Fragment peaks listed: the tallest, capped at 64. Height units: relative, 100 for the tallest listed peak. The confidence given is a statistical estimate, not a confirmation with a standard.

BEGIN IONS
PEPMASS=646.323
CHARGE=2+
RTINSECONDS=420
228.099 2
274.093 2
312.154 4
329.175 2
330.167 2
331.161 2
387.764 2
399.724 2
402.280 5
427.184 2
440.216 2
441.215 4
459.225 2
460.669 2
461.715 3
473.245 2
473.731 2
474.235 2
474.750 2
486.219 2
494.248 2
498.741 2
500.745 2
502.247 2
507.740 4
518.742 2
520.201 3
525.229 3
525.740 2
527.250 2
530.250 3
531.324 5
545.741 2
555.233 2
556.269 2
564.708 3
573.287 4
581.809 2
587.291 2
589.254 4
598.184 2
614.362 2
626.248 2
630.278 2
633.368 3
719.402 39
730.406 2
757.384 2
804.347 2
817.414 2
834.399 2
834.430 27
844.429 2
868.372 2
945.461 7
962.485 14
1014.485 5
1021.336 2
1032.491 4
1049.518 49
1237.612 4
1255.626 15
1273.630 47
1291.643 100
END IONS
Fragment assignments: y3 402.280, y4 531.324, y6 719.402, y7 834.430, y8 962.485, y9 1049.518, y10++ 581.809, b3 330.167, y5-H2O 614.362, y7-NH3 817.414, y8-NH3 945.461, y9-NH3 1032.491, y10-NH3++ 573.287, b3-H2O 312.154, b4-H2O 440.216, b5-H2O 555.233, parent 1291.643
Best hit: ELSQDSTERVK
Probability correct: 99%
Explained intensity: 62% | Bond coverage: 7 of 10 | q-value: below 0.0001 | Protein match: Spermine synthase (SMS, Q3SZA5) | Position in protein: 98-108 | Measured neutral mass: 1290.631 Da

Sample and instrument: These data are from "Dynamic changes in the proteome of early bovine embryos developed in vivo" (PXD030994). The biological material was derived from Bos taurus. Proteins were proteolysed with trypsin. Recorded on timsTOF Pro.